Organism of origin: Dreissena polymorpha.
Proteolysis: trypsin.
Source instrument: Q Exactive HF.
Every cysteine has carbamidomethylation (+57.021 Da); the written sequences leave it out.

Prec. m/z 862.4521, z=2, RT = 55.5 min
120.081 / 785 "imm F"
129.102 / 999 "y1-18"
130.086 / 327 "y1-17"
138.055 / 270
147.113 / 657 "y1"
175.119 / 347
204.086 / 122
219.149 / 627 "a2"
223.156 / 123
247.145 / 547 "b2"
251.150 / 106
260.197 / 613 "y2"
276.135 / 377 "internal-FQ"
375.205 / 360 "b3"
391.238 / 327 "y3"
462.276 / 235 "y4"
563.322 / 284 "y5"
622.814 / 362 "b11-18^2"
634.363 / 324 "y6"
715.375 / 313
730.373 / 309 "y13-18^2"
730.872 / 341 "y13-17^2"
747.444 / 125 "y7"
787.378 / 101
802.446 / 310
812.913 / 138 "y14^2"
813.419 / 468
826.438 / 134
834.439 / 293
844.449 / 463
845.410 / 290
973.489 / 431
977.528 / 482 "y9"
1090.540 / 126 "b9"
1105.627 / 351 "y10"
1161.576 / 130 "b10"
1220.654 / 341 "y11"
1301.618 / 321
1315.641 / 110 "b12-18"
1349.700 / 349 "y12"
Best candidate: VFQEDKTELATAMIK 0.99
Modified residues: none; Chemical formula: C76H126N18O25S; Calculated mass: 1722.8862 Da; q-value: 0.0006; Observed mass: 1722.890 Da; Specificity: one end was not made by the enzyme; Order not fixed by the main ion series: T7-E8